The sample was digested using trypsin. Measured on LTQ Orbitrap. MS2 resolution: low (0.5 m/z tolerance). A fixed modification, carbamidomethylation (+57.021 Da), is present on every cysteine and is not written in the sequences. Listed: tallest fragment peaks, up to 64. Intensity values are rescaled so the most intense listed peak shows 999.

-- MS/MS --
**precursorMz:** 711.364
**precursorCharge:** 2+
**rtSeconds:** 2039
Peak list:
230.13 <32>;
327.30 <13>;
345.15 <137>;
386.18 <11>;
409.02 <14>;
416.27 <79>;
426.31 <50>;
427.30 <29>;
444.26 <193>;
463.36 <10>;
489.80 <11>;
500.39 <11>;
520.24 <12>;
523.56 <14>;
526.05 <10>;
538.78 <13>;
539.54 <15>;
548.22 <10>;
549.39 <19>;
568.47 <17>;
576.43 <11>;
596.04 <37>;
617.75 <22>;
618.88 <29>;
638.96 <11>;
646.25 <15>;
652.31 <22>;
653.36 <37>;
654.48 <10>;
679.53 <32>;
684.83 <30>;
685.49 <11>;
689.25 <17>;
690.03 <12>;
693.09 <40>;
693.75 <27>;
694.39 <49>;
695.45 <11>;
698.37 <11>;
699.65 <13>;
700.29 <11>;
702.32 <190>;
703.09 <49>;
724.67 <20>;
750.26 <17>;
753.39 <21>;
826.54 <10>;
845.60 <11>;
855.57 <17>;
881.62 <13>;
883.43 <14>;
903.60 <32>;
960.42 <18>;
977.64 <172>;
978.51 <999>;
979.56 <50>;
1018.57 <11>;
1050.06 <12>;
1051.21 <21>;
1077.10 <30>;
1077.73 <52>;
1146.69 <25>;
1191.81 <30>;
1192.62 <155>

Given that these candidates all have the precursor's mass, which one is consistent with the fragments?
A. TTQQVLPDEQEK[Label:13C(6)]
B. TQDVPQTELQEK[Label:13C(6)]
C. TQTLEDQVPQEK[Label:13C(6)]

B
Tally of matched b and y ions: 3 for A, 12 for B and 5 for C.

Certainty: 99%
Peaks accounted for:
- b(2), 230.13
- b(3), 345.15
- a(4), 416.27
- b(4)-H2O, 426.31
- b(4), 444.26
- prec-H2O++, 702.32
- y(8), 978.51
- y(8) isotope, 979.56
- y(9), 1077.73
- y(10), 1192.62